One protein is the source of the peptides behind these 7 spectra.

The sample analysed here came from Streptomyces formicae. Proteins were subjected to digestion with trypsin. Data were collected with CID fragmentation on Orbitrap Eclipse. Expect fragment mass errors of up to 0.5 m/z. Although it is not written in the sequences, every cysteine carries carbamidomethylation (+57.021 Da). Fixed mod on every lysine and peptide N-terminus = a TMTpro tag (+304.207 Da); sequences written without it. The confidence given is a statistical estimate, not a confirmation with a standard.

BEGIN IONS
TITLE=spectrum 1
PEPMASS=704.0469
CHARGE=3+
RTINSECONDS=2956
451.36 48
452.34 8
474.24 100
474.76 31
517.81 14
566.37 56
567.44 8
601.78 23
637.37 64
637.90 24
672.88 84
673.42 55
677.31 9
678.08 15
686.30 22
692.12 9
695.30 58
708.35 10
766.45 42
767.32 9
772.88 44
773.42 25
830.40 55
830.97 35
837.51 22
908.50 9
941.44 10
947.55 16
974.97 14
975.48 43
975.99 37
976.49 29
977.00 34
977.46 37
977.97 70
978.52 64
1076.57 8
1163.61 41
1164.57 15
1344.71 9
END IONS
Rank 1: ERIEDSPAAAAEDK (confidence 0.99)
Fragment matches: y1 at 451.36, y2 at 566.37, y3 at 695.30, y4 at 766.45, y5 at 837.51, y6 at 908.50, y8 at 1076.57, y9 at 1163.61, b5 at 947.55, b5++ at 474.24, b6++ at 517.81, b8++ at 601.78, b9++ at 637.37, b10 at 1344.71, b10++ at 672.88, b11++ at 708.35, b12++ at 772.88, b13++ at 830.40, y3-H2O at 677.31, y1 isotope at 452.34, y2 isotope at 567.44, y4 isotope at 767.32, y9 isotope at 1164.57

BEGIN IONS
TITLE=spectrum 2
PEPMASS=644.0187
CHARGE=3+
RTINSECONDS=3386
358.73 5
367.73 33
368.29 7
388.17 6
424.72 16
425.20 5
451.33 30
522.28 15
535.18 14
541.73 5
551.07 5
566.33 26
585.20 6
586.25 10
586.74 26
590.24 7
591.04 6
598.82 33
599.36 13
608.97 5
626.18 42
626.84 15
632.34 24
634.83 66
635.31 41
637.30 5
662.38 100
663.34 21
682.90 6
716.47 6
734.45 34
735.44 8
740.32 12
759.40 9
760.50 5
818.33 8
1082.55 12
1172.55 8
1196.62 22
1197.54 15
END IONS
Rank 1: ELDPPPENPADK (confidence 0.99)
Fragment matches: y1 at 451.33, y2 at 566.33, y3 at 637.30, y4 at 734.45, y4++ at 367.73, y5++ at 424.72, y8++ at 586.74, y9++ at 634.83, b3 at 662.38, b4 at 759.40, b7 at 1082.55, b7++ at 541.73, b8 at 1196.62, b8++ at 598.82, b10++ at 682.90, y4-H2O at 716.47, b3 isotope at 663.34, y4 isotope at 735.44, b4 isotope at 760.50, b8 isotope at 1197.54

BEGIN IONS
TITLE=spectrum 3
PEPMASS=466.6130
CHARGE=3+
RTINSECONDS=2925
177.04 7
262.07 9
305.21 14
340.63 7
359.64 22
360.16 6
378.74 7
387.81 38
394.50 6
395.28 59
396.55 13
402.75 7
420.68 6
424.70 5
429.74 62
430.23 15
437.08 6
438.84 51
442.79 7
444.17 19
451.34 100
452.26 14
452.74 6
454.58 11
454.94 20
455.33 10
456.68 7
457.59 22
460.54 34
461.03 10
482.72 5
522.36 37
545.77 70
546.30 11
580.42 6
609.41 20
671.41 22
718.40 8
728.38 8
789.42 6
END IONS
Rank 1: GELNASAK (confidence 0.99)
Fragment matches: y1 at 451.34, y2 at 522.36, y2++ at 262.07, y3 at 609.41, y3++ at 305.21, y4++ at 340.63, y6++ at 454.58, b4 at 718.40, b4++ at 359.64, b5 at 789.42, b5++ at 395.28, b6++ at 438.84, b6-H2O++ at 429.74, prec-H2O+++ at 460.54, y1 isotope at 452.26

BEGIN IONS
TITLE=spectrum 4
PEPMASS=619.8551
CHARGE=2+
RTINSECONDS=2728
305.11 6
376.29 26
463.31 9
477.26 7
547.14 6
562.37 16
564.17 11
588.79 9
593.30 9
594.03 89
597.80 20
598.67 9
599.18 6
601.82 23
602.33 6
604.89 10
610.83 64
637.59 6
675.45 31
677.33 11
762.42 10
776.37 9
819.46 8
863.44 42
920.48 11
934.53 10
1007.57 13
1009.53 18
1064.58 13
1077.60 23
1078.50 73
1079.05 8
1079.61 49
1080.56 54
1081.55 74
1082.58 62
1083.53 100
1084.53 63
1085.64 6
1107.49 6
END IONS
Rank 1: ASVISGTSGR (confidence 0.99)
Fragment matches: y5 at 477.26, y6 at 564.17, y7 at 677.33, y8 at 776.37, y9 at 863.44, b1 at 376.29, b2 at 463.31, b3 at 562.37, b4 at 675.45, b5 at 762.42, b6 at 819.46, b7 at 920.48, b8 at 1007.57, b9 at 1064.58, y6-NH3 at 547.14, prec-H2O++ at 610.83

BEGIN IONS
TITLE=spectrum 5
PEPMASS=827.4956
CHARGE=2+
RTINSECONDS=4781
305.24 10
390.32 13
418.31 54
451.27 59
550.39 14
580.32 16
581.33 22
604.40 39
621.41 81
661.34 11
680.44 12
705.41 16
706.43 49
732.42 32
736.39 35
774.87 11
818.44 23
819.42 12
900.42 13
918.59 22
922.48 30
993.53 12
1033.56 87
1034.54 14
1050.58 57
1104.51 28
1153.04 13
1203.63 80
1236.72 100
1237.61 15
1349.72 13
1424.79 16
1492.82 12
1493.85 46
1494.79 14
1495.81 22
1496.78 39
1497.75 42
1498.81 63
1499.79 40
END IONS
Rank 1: LWGASVDAVK (confidence 0.99)
Fragment matches: y1 at 451.27, y2 at 550.39, y3 at 621.41, y4 at 736.39, y6 at 922.48, y7 at 993.53, y8 at 1050.58, y9 at 1236.72, b1 at 418.31, b2 at 604.40, b3 at 661.34, b4 at 732.42, b6 at 918.59, b7 at 1033.56, b8 at 1104.51, b9 at 1203.63, b6-H2O at 900.42, a1 at 390.32, b7 isotope at 1034.54, y9 isotope at 1237.61

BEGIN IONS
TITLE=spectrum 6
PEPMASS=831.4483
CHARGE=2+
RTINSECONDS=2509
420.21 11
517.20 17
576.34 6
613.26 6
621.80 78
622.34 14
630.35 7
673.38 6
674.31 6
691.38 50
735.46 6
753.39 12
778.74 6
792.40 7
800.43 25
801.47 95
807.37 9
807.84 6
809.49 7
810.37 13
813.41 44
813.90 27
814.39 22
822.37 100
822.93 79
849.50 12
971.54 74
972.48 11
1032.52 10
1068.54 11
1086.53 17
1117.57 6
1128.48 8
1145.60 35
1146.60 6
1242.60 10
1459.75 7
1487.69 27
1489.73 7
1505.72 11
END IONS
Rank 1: DRDGNAVLPSSAR (confidence 0.99)
Fragment matches: y5 at 517.20, y6 at 630.35, y8 at 800.43, y10 at 971.54, y11 at 1086.53, b2 at 576.34, b3 at 691.38, b7 at 1032.52, b8 at 1145.60, b12 at 1487.69, y11-H2O at 1068.54, b3-H2O at 673.38, b3-NH3 at 674.31, b8-NH3 at 1128.48, a8 at 1117.57, a12 at 1459.75, y4 or b1 at 420.21, y12++ or b9++ at 621.80, y12 or b9 at 1242.60, prec-H2O++ at 822.37, y10 isotope at 972.48, b8 isotope at 1146.60

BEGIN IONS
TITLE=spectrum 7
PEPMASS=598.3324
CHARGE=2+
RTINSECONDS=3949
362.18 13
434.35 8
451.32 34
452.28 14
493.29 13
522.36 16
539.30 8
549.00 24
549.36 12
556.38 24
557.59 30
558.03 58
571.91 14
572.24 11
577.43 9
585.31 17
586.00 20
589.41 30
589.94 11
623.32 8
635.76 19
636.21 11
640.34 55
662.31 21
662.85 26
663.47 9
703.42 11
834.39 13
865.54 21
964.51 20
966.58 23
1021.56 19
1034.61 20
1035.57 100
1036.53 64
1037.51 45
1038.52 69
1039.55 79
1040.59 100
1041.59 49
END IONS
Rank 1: GMFPQVGR (confidence 0.99)
Fragment matches: y5 at 556.38, y6 at 703.42, y7 at 834.39, b1 at 362.18, b2 at 493.29, b3 at 640.34, b5 at 865.54, b6 at 964.51, b7 at 1021.56, y5-NH3 at 539.30, prec-H2O++ at 589.41

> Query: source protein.
Peptidase M14 domain-containing protein (KY5_2482, A0A291Q6T9).

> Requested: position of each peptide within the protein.
ELDPPPENPADK (91-102), ERIEDSPAAAAEDK (164-177), LWGASVDAVK (552-561), DRDGNAVLPSSAR (614-626), GELNASAK (704-711), ASVISGTSGR (822-831), GMFPQVGR (849-856).

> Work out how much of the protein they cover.
The peptides include 75 of the 862 residues of the protein (9%).